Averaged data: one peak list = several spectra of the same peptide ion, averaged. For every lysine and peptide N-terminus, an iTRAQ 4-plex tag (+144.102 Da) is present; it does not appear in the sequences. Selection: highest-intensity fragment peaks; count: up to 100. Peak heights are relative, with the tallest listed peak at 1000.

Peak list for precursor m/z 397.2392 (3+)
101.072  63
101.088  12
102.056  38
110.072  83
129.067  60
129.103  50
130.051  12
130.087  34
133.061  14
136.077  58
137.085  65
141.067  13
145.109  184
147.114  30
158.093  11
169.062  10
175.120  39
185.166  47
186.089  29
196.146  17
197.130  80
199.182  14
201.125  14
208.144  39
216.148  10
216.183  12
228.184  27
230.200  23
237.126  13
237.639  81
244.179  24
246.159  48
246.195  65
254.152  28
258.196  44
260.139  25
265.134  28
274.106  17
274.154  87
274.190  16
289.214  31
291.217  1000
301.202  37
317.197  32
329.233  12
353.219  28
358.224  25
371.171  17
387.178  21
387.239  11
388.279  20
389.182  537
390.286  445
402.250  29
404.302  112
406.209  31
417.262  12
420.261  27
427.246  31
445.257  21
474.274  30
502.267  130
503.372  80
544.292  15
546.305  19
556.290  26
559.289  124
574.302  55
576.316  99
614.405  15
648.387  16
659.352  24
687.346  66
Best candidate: EDIGQIVK (99%)
Modified residues: only the fixed ones
Theoretical neutral mass: 1188.6958 Da
Order not shown by the fragments: none
Annotated peaks:
- imm Q, 101.072
- imm E, 102.056
- intact tag, 145.109
- int. GQ-28, 158.093
- int. GQ, 186.089
- a1, 246.159
- b1, 274.154
- y1-17, 274.190
- y1, 291.217
- b2-18, 371.171
- b2, 389.182
- y2, 390.286
- a3, 474.274
- b3, 502.267
- y3, 503.372
- b4, 559.289
- y4-17, 614.405
- a5, 659.352
- b5, 687.346

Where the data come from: Organism(s): Plasmodium falciparum. Acquired with HCD fragmentation.